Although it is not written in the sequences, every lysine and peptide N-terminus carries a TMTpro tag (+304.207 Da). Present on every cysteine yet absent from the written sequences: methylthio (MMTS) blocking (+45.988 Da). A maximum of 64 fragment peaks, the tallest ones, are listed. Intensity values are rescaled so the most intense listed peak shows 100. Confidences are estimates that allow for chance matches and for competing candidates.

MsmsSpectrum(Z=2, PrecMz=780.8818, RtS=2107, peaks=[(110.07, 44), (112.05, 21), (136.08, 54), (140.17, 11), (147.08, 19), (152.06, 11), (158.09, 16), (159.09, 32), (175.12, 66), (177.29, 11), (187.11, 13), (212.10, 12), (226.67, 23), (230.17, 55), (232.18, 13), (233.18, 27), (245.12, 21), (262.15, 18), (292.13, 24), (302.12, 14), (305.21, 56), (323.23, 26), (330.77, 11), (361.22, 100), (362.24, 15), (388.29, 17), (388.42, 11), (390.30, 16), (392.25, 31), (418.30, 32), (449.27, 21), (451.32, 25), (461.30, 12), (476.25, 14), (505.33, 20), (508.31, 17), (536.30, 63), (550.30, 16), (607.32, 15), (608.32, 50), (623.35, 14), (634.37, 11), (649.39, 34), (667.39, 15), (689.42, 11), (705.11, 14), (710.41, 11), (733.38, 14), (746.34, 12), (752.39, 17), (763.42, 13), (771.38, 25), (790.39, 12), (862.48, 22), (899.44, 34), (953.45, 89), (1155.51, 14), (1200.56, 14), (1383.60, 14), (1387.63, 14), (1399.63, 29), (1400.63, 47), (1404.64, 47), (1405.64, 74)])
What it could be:
1. TSDYQWDVSR | confident
Molecular formula: C62[13C]7H102N16[15N]2O23 | Calculated monoisotopic mass: 1559.7541 Da | Precursor error: -3.2 ppm | Cleavages seen: 8 of 9 | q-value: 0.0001 | Protein: Protein LYRIC (MTDH, Q86UE4) | Location: 361-370
Marked peaks:
imm(Y) 136.08
y1-NH3 158.09
imm(W) 159.09
y1 175.12
y2-NH3 245.12
y2 262.15
intact tag 305.21
y3 361.22
y4 476.25
b3 608.32
b4 771.38
y6 790.39
b5 899.44
y7 953.45
y9 1155.51
b7 1200.56

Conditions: Sample from Homo sapiens. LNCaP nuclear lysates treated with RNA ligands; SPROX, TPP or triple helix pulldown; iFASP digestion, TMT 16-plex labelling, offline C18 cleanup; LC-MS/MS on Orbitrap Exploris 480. Sample conditions: strain: LNCaP; material: nuclear lysate. Protease used: trypsin. Peptides were fragmented with HCD and the spectra were recorded on Orbitrap Exploris 480.